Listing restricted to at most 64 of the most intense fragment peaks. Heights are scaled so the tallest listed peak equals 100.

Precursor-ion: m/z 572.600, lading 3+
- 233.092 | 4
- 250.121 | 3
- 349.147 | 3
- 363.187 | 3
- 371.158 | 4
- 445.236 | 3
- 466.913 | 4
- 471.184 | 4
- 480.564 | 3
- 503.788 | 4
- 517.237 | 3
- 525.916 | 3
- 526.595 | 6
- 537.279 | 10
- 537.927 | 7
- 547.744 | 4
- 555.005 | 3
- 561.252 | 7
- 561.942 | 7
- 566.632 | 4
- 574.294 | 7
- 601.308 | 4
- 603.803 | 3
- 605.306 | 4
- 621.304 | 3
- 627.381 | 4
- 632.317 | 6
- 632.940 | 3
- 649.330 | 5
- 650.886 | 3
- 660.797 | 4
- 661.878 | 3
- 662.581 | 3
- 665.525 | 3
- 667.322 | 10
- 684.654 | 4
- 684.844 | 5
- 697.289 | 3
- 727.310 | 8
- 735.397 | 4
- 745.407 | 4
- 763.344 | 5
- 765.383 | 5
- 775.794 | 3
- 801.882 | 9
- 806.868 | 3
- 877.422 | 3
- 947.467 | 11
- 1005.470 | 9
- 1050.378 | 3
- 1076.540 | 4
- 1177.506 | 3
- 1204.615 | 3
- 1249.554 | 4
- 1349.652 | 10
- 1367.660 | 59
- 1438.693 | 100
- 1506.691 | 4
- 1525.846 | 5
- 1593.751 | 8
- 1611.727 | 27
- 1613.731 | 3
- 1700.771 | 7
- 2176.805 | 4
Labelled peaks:
y3 +KES	363.187
y5 +LE	605.306
y8 +REW	1076.540
y11 +GAY	1367.660
y12 +A	1438.693
b3 +NYA	349.147
y11-H2O	1349.652
b9-NH3²⁺	547.744
b13-NH3	1593.751
a2	250.121
Sequence: NYAGAYREWLEKES
Match probability: 0.90
Modified residues: none | Chemical formula: C77H110N20O25 | Share of listed intensity explained: 42% | Protein's organism: Homo sapiens | Measured neutral mass: 1714.778 Da

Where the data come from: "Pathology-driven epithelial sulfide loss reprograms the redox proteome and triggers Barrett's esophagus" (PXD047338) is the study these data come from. Sampled organism(s): Homo sapiens. Conditions of this sample: material: esophageal biopsy. Protein cleavage by trypsin. Instrument used: timsTOF Pro 2.